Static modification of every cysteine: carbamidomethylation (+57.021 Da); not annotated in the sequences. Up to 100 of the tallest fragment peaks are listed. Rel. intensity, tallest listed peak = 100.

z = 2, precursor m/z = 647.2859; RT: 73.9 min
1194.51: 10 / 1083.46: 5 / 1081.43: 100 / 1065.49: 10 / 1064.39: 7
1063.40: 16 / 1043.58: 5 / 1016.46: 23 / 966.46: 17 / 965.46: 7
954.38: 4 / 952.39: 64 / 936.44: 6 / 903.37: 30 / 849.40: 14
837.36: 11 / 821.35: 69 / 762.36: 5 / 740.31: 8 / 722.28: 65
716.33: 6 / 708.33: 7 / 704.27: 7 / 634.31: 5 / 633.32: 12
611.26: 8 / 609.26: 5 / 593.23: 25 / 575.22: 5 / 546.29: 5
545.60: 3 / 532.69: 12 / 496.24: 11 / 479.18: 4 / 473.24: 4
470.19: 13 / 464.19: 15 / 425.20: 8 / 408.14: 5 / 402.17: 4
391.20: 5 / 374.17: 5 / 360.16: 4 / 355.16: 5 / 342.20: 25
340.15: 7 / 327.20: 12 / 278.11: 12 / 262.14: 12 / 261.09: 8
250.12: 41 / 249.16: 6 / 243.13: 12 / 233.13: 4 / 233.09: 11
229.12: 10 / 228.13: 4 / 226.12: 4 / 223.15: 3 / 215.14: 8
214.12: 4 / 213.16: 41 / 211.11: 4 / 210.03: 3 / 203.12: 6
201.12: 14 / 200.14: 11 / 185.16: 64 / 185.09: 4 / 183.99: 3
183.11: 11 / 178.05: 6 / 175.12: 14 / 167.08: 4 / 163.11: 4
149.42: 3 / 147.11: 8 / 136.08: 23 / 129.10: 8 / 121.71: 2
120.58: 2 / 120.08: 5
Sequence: NYIYEDAYDK
Match confidence: 99%
Competing matches: none found
Chemical formula: C59H80N12O21; Calculated mass: 1292.5561 Da; Precursor mass error: +0.9 ppm; Explained intensity: 19%; Protein: Ubiquitin-protein ligase E3C (UBE3C, Q15386); Position in protein: 730-739; Species: Homo sapiens; Measured neutral mass: 1292.557 Da
Annotated peaks: [(250.12, "a2"), (903.37, "y7"), (136.08, "immonium Y"), (1016.46, "y8"), (262.14, "y2"), (278.11, "b2"), (496.24, "y4"), (425.20, "y3"), (740.31, "y6"), (261.09, "b2-NH3"), (129.10, "y1-H2O"), (611.26, "y5"), (147.11, "y1"), (374.17, "b3-NH3"), (391.20, "b3")]
Further peaks fit a co-eluting peptide: VLEMVEECER/2 at m/z 647.30, with y1 175.12, b2 213.16, b3 342.20, y3 464.19, y4 593.23, y5 722.28, y6 821.35, y7 952.39, y8 1081.43, y9 1194.51

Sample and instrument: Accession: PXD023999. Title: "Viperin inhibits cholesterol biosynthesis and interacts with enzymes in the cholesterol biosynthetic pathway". The sample derives from Homo sapiens. enzyme=trypsin. MS instrument: Orbitrap Fusion | fragmentation: HCD.